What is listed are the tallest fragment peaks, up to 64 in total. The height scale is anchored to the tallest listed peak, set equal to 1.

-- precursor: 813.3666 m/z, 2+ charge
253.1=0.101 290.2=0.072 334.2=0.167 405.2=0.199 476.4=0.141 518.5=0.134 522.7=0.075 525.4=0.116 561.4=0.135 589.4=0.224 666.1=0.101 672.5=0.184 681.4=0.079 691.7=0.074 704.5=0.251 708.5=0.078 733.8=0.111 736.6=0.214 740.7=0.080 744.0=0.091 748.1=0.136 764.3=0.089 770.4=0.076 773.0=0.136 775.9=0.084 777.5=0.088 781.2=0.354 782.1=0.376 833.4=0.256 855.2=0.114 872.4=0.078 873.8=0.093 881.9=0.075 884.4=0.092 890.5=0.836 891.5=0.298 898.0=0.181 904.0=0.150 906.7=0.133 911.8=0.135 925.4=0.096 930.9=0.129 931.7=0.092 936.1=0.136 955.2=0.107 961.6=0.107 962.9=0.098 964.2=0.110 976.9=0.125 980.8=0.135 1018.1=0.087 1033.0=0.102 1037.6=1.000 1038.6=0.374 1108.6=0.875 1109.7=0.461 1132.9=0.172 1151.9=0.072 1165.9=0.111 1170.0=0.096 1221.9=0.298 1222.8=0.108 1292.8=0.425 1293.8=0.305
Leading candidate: WM(+15.99)ALAFGEDIADDR, confident, 98%
Modifications: oxidation on M2; Theoretical neutral mass: 1624.7192 Da; Precursor error: -0.3 ppm; Matched intensity: 54%; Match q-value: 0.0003; Source protein: Translation initiation factor 2 subunit alpha (eif2a, A0A558G7Y3); Protein positions: 104-117; Neutral mass: 1624.719 Da; Stretches of unproven order: W1-M2, A3-L4, D9-I10, A11-D12, D13-R14
Peak labels: y2 +DR 290.2; y4 +AD 476.4; y6 +DI 704.5; y7 +E 833.4; y8 +G 890.5; y9 +F 1037.6; y10 +A 1108.6; y12 +AL 1292.8; b2 +WM(+15.99) 334.2; b4 +AL 518.5; b6 +AF 736.6; y8-H2O 872.4; a5 561.4; a6 708.5; y3 or b3 405.2; y5 or b5 589.4; y8 isotope 891.5; y9 isotope 1038.6; y10 isotope 1109.7; y12 isotope 1293.8

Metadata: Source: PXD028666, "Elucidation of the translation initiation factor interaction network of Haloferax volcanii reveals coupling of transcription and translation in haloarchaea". The sample derives from Haloferax volcanii. Sample details: material: cytoplasmic extract, nickel affinity eluate; extract: His6-tag co-affinity isolation, tryptic digest. enzyme=trypsin. Spectra were recorded on LTQ Orbitrap Velos using CID fragmentation. Fragment tolerance: 0.5 m/z.